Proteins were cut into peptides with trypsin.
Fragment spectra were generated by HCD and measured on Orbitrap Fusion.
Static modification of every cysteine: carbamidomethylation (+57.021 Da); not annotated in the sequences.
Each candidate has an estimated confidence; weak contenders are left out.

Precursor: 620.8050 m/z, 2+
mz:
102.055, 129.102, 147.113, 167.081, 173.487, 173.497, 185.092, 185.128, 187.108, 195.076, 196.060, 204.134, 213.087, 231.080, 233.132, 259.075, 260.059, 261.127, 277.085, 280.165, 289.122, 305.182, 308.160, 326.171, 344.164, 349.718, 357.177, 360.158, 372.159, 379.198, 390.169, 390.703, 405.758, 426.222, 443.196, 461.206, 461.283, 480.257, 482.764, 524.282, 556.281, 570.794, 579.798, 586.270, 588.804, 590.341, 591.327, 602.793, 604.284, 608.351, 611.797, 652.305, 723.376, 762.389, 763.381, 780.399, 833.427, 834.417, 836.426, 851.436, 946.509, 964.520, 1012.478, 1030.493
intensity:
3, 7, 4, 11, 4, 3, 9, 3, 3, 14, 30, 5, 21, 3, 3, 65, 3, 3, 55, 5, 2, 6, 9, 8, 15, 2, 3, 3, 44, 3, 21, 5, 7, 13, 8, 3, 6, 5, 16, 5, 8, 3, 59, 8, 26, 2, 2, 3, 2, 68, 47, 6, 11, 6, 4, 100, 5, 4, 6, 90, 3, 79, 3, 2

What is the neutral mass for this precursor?
The m/z less the proton mass (1.00728), all multiplied by 2, is 1239.595 Da.

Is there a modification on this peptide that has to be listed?
Yes, modified as follows: oxidation on M2.

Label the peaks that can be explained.
a1 at 102.055; y1-H2O at 129.102; y1 at 147.113; LA internal at 185.128; y2-NH3 at 187.108; y2 at 204.134; b2-CH4SO at 213.087; M(ox)L-CO internal at 233.132; b2-H2O at 259.075; M(ox)L internal at 261.127; b2 at 277.085; y3 at 305.182; b3-CH4SO at 326.171; LAGD internal at 357.177; b3-H2O at 372.159; b3 at 390.169; y7^2+ at 390.703; y8^2+ at 426.222; b4-H2O at 443.196; b4 at 461.206; y4 at 461.283; y9^2+ at 482.764; y10-CH4SO^2+ at 524.282; y10^2+ at 556.281; precursor-CH4SO^2+ at 588.804; y5-H2O at 590.341; y5-NH3 at 591.327; y5 at 608.351; precursor-H2O^2+ at 611.797; y6 at 723.376; y7-H2O at 762.389; y7 at 780.399; y8-H2O at 833.427; y8-NH3 at 834.417; y8 at 851.436; y9-H2O at 946.509; y9 at 964.520; b10-CH4SO at 1030.493

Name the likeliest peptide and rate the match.
EM(ox)LAGDFRTGK, 0.99

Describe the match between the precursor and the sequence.
From the calculated m/z, 620.8032, an error of +3.0 ppm follows.